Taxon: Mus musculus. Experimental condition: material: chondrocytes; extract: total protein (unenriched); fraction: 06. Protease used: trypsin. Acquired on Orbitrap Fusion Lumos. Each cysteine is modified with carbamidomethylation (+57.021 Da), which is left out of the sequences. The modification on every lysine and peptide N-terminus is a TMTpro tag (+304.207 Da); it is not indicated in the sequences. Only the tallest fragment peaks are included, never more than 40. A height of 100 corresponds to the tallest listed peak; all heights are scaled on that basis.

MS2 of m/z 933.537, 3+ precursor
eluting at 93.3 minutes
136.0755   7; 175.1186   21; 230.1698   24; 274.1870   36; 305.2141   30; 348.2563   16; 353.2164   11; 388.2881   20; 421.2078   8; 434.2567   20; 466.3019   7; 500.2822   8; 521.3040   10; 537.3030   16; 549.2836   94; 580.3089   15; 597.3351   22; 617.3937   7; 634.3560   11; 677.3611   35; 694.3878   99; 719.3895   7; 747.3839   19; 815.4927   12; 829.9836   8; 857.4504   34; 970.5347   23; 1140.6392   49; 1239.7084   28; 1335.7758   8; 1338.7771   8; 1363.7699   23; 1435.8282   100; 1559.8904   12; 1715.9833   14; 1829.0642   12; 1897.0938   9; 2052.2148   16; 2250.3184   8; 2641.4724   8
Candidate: EDPTPSKPVVGIIYPPPEVR
How sure: confident, 99%
Modified residues: only the fixed ones | Intensity explained: 88% | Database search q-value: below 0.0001 | Residues the ladder does not order: P3-T4, P5-K7, P17-E18
Peak annotations: 1435.8282 = y13, 694.3878 = y6, 549.2836 = b2, 1140.6392 = y10, 274.1870 = y2, 677.3611 = y6-NH3, 857.4504 = y7, 305.2141 = tag ion, 1239.7084 = y11, 970.5347 = y8, 1363.7699 = b7, 597.3351 = y5, 175.1186 = y1, 434.2567 = b1, 747.3839 = b4, 2052.2148 = y16, 580.3089 = y5-NH3, 1715.9833 = b11, 815.4927 = int PTPSK, 1829.0642 = b12, 1559.8904 = b9, 353.2164 = int PVVG, 1335.7758 = a7, 1338.7771 = y12, 500.2822 = y4, 2250.3184 = y18, 421.2078 = int PPPE, 829.9836 = b10++, 466.3019 = int PVVGI, 719.3895 = a4, 617.3937 = int PSK, 136.0755 = immonium Y